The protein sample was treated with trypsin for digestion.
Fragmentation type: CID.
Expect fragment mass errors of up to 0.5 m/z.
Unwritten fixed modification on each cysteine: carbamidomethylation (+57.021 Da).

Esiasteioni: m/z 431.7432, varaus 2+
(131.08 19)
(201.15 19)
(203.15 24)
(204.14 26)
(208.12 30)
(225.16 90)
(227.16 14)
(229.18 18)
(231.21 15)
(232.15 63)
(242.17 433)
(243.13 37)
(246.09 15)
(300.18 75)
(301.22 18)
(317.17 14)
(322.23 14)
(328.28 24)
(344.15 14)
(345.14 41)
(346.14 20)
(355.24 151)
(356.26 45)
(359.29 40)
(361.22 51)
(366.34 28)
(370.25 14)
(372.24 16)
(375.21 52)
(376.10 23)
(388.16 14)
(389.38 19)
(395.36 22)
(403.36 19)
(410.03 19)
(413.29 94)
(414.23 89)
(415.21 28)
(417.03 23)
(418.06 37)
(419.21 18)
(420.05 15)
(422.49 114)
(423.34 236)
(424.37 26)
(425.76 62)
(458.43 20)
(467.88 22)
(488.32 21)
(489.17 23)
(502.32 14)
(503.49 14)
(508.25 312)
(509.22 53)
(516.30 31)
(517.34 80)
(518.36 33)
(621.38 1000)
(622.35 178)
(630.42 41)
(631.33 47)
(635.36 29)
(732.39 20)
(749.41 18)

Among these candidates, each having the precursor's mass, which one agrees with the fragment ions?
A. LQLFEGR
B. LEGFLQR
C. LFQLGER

A, LQLFEGR.

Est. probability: 99%
Peak labels: y2 at 232.15, y3 at 361.22, y4 at 508.25, y5 at 621.38, y6(2+) at 375.21, b2 at 242.17, b3 at 355.24, b5 at 631.33, y6-NH3 at 732.39, b2-NH3 at 225.16, prec-H2O(2+) at 422.49, b3+i at 356.26, y4+i at 509.22, y5+i at 622.35